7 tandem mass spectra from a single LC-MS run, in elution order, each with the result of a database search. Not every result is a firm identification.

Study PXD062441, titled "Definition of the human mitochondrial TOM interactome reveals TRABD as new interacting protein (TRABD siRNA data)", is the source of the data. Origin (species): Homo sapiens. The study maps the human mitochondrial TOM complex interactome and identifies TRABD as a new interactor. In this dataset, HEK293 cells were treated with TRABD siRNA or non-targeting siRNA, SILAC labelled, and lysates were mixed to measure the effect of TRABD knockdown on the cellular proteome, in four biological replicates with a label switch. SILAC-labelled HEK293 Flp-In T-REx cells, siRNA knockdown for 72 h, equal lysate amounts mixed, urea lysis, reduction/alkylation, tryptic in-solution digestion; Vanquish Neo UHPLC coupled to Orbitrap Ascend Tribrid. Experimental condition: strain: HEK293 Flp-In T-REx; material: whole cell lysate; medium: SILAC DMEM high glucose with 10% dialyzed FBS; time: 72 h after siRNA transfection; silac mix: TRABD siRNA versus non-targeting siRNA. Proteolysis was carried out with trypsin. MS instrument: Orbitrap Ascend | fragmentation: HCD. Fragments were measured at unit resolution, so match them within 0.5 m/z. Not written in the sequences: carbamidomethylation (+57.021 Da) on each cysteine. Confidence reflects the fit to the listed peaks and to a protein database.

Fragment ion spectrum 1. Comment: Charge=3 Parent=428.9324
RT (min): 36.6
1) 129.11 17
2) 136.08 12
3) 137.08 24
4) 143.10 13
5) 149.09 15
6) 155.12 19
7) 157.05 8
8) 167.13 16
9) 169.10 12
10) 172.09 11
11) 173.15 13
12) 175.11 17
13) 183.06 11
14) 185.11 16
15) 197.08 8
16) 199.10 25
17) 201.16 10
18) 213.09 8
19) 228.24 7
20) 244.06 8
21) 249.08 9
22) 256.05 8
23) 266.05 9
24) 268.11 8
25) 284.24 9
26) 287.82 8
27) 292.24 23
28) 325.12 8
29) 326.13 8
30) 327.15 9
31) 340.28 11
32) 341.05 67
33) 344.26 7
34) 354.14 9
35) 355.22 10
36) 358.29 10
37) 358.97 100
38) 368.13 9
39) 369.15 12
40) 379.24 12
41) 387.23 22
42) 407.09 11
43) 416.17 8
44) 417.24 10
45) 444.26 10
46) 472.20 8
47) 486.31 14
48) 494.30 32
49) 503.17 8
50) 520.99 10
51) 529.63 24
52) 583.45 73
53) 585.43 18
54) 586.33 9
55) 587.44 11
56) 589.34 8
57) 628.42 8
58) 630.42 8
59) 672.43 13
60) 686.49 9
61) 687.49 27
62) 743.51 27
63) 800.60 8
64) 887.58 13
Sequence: LIGNSLGK[+8.0142]PLEK[+8.0142] (0.99)
Chemical formula: C45[13C]12H101N11[15N]4O17 | Backbone bonds with an ion: 6 of 11 | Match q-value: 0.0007 | Neutral mass: 1283.775 Da
Peak labels: y1-H2O (137.08), y1 (155.12), a2 or y3++ (199.10), y2 or b3 (284.24), y6++ (344.26), y3-H2O (379.24), y8++ (444.26), y4 (494.30), y5 (630.42), y6 (687.49), y7 (800.60), y8 (887.58)

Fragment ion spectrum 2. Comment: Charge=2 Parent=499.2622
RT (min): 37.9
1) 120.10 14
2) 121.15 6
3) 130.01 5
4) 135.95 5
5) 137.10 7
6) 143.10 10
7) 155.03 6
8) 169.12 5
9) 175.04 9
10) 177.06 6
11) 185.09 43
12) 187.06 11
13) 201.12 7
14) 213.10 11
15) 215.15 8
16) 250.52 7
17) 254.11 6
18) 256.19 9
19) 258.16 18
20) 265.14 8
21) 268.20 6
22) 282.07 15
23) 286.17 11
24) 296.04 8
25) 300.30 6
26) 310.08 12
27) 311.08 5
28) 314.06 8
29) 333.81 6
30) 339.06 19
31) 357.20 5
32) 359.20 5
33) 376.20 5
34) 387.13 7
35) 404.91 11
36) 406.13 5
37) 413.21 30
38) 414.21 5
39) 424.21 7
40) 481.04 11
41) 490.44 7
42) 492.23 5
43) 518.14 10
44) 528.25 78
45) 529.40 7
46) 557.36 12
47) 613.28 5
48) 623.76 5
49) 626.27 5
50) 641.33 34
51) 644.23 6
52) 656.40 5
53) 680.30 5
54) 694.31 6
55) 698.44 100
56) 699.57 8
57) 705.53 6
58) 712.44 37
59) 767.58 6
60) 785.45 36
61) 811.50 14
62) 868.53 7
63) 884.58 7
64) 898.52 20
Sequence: EGLGLDVER[+10.0083] (0.99)
Chemical formula: C35[13C]6H70N8[15N]4O16 | Backbone bonds with an ion: 8 of 8 | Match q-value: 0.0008 | Neutral mass: 996.510 Da
Peak labels: b2-H2O (169.12), y1 (185.09), b2 (187.06), b3-H2O (282.07), y2 (314.06), b4-H2O (339.06), b4 (357.20), y3 (413.21), y3 M+1 (414.21), y4 (528.25), y4 M+1 (529.40), y5 (641.33), y6-H2O (680.30), y6 (698.44), y6 M+1 (699.57), y7 (811.50), y8 (868.53)

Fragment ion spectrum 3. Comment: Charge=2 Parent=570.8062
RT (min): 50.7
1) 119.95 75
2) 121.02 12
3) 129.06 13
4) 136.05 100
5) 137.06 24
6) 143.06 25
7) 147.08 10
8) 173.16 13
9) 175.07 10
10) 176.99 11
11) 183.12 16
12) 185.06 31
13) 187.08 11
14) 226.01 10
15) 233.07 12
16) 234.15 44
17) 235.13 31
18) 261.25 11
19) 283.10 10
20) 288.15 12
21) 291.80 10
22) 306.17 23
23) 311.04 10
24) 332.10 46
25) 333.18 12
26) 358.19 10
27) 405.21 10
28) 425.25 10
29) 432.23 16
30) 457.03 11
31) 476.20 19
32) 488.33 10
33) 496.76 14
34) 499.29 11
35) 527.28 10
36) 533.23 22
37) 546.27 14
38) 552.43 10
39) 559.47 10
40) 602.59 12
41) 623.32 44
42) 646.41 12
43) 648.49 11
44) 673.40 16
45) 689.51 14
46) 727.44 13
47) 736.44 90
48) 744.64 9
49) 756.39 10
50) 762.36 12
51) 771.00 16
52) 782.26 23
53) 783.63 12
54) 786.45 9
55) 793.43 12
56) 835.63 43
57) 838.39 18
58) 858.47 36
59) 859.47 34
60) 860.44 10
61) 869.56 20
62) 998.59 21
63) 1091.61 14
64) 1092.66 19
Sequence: AAYVLFYQR[+10.0083] (0.99)
Chemical formula: C49[13C]6H79N9[15N]4O13 | Backbone bonds with an ion: 6 of 8 | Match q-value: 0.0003 | Neutral mass: 1139.598 Da
Peak labels: imm. F (119.95), imm. Y (136.05), b2 (143.06), y1 (185.06), b3-H2O (288.15), b3 (306.17), b4 (405.21), y3 (476.20), y4 (623.32), y5 (736.44), y6 (835.63), y7 (998.59)

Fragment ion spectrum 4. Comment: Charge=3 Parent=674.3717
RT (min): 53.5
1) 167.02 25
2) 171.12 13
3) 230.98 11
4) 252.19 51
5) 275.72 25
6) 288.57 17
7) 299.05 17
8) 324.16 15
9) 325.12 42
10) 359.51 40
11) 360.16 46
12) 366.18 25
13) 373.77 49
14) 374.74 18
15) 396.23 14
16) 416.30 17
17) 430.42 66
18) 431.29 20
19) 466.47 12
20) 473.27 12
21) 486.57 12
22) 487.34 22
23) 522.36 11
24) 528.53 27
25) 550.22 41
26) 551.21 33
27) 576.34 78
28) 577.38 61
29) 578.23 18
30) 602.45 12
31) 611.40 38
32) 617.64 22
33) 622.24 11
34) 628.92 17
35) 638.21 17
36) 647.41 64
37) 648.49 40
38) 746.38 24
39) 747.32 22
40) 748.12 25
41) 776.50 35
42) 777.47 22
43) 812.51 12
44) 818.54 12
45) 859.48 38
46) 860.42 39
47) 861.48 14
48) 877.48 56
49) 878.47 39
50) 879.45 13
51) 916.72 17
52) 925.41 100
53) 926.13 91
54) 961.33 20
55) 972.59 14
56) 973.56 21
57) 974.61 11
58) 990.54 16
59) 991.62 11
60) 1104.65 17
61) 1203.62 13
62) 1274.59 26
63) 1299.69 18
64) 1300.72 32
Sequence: GLVPPM[+15.9949]HLADILMKNPEK isolated at M+2 (0.70); else GLVPPMH[+15.9949]LADILMKNPEK isolated at M+2 (0.10); else something unlisted (0.20)
Localization is not certain.
Neutral mass: 2020.093 Da (M+2 peak)
Peak labels (best match): b2 (171.12), y6++ (373.77), y7++ (430.42), b9++ (466.47), y4 (487.34), b6 (611.40), y6 (746.38), b7 (748.12), y7 (859.48), y16++ (925.41), y8 or y17-H2O++ (972.59)

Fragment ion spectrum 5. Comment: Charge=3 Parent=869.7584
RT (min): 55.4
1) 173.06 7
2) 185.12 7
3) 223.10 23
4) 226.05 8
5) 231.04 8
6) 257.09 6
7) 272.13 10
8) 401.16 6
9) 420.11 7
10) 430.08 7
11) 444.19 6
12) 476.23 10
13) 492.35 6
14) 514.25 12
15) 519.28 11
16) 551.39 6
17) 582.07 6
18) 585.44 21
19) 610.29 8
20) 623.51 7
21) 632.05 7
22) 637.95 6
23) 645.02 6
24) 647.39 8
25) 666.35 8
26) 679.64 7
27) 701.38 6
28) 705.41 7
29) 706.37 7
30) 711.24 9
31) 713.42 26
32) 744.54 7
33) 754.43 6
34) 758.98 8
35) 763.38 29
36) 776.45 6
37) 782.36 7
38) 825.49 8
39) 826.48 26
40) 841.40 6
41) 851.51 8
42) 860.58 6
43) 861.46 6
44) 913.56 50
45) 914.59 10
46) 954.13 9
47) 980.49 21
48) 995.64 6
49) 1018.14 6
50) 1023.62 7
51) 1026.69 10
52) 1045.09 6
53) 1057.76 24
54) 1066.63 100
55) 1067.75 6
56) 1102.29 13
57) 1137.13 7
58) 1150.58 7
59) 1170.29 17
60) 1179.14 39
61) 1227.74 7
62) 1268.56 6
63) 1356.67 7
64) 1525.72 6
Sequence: SYGPAPGAGHVQEESNLSLQALESR[+10.0083] (0.99)
Chemical formula: C104[13C]6H173N29[15N]4O40 | Backbone bonds with an ion: 17 of 24 | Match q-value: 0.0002 | Neutral mass: 2606.253 Da
Peak labels: y1 (185.12), a2 (223.10), y2 (272.13), y3 (401.16), b5 (476.23), y4 (514.25), y5 (585.44), b8 (701.38), y6 (713.42), b16-H2O++ (782.36), y7 (826.48), y8 (913.56), y8 M+1 (914.59), y17++ (954.13), y18-H2O++ (980.49), y19++ (1018.14), y9 (1026.69), y20-H2O++ (1057.76), y20++ (1066.63), y21++ (1102.29), y22++ (1150.58), y23-H2O++ (1170.29), y23++ (1179.14), y11 (1227.74), y12 (1356.67)

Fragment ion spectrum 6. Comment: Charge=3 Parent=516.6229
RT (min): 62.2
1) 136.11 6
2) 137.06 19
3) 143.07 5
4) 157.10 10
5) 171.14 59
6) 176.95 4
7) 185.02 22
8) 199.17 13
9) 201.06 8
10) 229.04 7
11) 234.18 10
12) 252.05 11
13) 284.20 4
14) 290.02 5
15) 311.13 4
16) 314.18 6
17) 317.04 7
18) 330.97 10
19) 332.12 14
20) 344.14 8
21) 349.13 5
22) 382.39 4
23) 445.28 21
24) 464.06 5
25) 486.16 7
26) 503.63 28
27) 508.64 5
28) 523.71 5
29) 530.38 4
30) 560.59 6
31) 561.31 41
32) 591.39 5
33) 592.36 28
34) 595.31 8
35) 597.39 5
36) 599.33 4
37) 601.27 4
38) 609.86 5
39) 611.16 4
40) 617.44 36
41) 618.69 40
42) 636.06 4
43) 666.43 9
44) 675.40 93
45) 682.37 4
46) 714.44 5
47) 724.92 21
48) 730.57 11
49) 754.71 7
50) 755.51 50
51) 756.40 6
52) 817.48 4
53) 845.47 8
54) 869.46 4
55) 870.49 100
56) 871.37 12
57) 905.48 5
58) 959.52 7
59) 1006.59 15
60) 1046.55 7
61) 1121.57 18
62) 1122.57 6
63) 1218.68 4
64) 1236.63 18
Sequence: ALGLFSNDIPHVVR[+10.0083] (0.90)
Chemical formula: C64[13C]6H112N16[15N]4O19 | Backbone bonds with an ion: 7 of 13 | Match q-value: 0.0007 | Neutral mass: 1546.847 Da
Peak labels: a2 (157.10), y1 or b2 (185.02), y2 (284.20), y9++ (523.71), a6 (561.31), y10++ (597.39), y5-H2O (599.33), y5 (617.44), y6 (730.57), y7 (845.47), y8 (959.52), y9 (1046.55)

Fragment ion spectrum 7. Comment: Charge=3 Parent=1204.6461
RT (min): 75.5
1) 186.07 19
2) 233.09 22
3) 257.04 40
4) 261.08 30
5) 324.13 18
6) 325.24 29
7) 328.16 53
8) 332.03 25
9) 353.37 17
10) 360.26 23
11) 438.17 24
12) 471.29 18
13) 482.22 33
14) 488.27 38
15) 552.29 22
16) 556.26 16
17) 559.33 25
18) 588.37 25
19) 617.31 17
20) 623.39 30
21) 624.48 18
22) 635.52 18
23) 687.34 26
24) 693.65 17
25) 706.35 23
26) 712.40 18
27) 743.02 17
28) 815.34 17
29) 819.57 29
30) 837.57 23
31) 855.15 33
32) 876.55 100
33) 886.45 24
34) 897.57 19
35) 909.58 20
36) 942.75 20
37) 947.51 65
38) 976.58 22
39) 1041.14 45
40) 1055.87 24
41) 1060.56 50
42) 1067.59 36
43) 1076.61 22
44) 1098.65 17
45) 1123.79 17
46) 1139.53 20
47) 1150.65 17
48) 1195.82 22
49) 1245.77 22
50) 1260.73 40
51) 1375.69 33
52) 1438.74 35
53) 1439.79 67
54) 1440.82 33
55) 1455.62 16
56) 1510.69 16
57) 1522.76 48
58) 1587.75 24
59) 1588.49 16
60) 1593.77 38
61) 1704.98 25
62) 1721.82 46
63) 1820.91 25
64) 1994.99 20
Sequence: NPILWNVADVVIK[+8.0142]FPEEEAPSTVLSQNLFTPK[+8.0142] (0.90)
Chemical formula: C155[13C]12H259N35[15N]4O49 | Backbone bonds with an ion: 11 of 31 | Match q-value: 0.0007 | Neutral mass: 3610.916 Da
Peak labels: b3 (325.24), y3 (353.37), b4 (438.17), b7-H2O (819.57), b7 (837.57), y7 (855.15), y8 (942.75), y20++ (1139.53), y22++ (1245.77), y13 (1439.79), y13 M+1 (1440.82), y14 (1510.69), y28++ (1587.75), y18 (1994.99)